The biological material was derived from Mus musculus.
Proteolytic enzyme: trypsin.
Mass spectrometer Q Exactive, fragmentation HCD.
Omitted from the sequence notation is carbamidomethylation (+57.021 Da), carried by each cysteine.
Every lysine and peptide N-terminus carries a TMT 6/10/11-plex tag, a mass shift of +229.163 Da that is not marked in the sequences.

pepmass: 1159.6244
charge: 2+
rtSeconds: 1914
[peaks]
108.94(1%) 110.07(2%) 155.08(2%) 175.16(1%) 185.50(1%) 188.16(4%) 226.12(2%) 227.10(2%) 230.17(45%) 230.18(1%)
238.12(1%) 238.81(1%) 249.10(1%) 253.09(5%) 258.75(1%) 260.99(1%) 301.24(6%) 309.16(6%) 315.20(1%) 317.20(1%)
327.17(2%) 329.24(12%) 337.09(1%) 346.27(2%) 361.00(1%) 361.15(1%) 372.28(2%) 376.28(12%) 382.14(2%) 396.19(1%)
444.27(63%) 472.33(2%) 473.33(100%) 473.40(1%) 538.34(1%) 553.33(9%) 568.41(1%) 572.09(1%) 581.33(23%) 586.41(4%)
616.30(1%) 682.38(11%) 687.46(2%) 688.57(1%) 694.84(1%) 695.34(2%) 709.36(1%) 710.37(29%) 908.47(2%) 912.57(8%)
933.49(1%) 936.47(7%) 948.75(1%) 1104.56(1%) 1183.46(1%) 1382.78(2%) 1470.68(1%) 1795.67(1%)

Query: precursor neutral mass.
2317.234 Da, which is the difference m/z − 1.00728 multiplied by 2.

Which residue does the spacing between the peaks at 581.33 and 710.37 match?
The difference is 129.04, which corresponds to glutamate (E), residue mass 129.04.

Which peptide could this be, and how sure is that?
VN[Deamidated]HEPEPASGASPGATIPK
How sure: very strong

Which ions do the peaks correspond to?
110.07: immonium H
155.08: internal-PG
226.12: internal-PGA
227.10: internal-EP
230.17: intact tag
253.09: internal-N[Deamidated]H
301.24: a_1+
327.17: internal-PGAT
329.24: b_1+
376.28: y_1+
382.14: internal-N[Deamidated]HE
444.27: b_2+
473.33: y_2+
553.33: a_3+
568.41: y_3-H2O+
581.33: b_3+
586.41: y_3+
682.38: a_4+
687.46: y_4+
694.84: b_12-H2O++
695.34: b_12-H2O++ isotope
710.37: b_4+
908.47: a_6+
912.57: y_7+
936.47: b_6+
1104.56: b_8+
1382.78: y_13+

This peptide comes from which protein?
Myc box-dependent-interacting protein 1 (Bin1, O08539), residues 313 to 331.